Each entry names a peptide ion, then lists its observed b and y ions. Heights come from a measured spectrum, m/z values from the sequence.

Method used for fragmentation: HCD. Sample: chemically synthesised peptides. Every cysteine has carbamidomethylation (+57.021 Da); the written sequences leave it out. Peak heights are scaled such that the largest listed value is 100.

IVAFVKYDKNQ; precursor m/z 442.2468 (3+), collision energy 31
147.076 33 y1
213.160 48 b2
261.119 25 y2
284.197 5 b3
389.214 11 y3
398.203 25 y6^2
447.738 20 y7^2
504.241 19 y4
521.272 27 y8^2
556.790 100 y9^2
606.325 47 y10^2
667.305 45 y5
795.400 47 y6
894.468 21 y7
1041.536 3 y8

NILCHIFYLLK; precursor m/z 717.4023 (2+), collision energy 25
147.113 22 y1
228.134 62 b2
260.197 20 y2
341.218 28 b3
342.210 1 y5^2
373.281 11 y3
467.281 5 y7^2
501.249 6 b4
531.266 8 b8^2
536.344 13 y4
547.297 22 y8^2
587.807 11 b9^2
603.839 100 y9^2
638.308 10 b5
644.350 3 b10^2
660.381 16 y10^2
683.413 19 y5
751.392 17 b6
796.497 15 y6
898.460 13 b7
933.556 42 y7
1061.524 23 b8
1093.586 70 y8
1174.608 34 b9
1206.670 79 y9
1287.692 20 b10

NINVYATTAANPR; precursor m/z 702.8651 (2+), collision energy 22
228.134 39 b2
272.172 21 y2
342.177 35 b3
386.215 15 y3
441.246 62 b4
457.252 16 y4
528.289 13 y5
589.302 9 y11^2
604.309 12 b5
629.337 22 y6
645.844 2 y12^2
675.346 20 b6
730.384 34 y7
776.394 5 b7
801.421 48 y8
877.441 2 b8
948.479 3 b9
964.485 100 y9
1019.516 4 b10
1063.553 18 y10
1133.559 4 b11
1177.596 41 y11

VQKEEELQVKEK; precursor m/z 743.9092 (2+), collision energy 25
147.113 6 y1
228.134 45 b2
276.155 15 y2
356.229 8 b3
404.250 25 y3
485.272 20 b4
503.319 9 y4
614.314 9 b5
630.346 100 y10^2
631.377 8 y5
670.856 20 b11^2
694.375 24 y11^2
743.357 55 b6
856.441 11 b7
873.504 15 y7
984.500 6 b8
1002.547 22 y8
1083.568 18 b9
1131.589 42 y9
1211.663 10 b10
1259.684 48 y10
1340.706 6 b11

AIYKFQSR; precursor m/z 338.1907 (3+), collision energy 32
175.119 45 y1
185.128 3 b2
262.151 8 y2
333.190 13 y5^2
390.210 16 y3
414.722 2 y6^2
537.278 100 y4
665.373 26 y5
828.436 6 y6

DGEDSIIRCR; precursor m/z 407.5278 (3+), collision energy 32
173.056 11 b2
175.119 10 y1
246.129 7 y3^2
302.098 3 b3
302.671 17 y4^2
335.150 7 y2
359.213 15 y5^2
402.729 88 y6^2
460.243 100 y7^2
524.764 34 y8^2
553.275 33 y9^2
604.335 2 y4

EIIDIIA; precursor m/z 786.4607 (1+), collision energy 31
203.139 5 y2
243.134 37 b2
356.218 12 b3
471.245 100 b4
584.329 21 b5
697.413 1 b6

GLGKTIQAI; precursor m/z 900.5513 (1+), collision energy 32
132.102 5 y1
171.113 9 b2
228.134 4 b3
331.198 14 y3
356.229 50 b4
457.277 100 b5
570.361 95 b6
673.424 13 y6
698.420 52 b7
730.446 21 y7
769.457 55 b8

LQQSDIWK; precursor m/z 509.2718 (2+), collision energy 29
147.113 14 y1
242.150 53 b2
333.192 36 y2
370.208 4 b3
446.276 12 y3
452.730 8 y7^2
561.303 9 y4
572.267 3 b5
648.335 36 y5
776.394 100 y6
904.452 14 y7

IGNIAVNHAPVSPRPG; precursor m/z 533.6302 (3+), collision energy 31
171.113 18 b2
173.092 3 y2
285.156 43 b3
355.203 10 y7^2
390.722 1 y8^2
398.240 6 b4
410.227 3 b8^2
426.246 9 y4
445.746 2 b9^2
459.251 9 y9^2
513.278 15 y5
516.273 14 y10^2
565.807 13 y11^2
601.325 77 y12^2
612.346 5 y6
657.867 23 y13^2
709.399 100 y7
714.889 28 y14^2
743.400 100 y15^2
780.436 25 y8
819.447 1 b8
890.484 2 b9
917.495 8 y9
1031.538 9 y10
1130.607 2 y11
1201.644 2 y12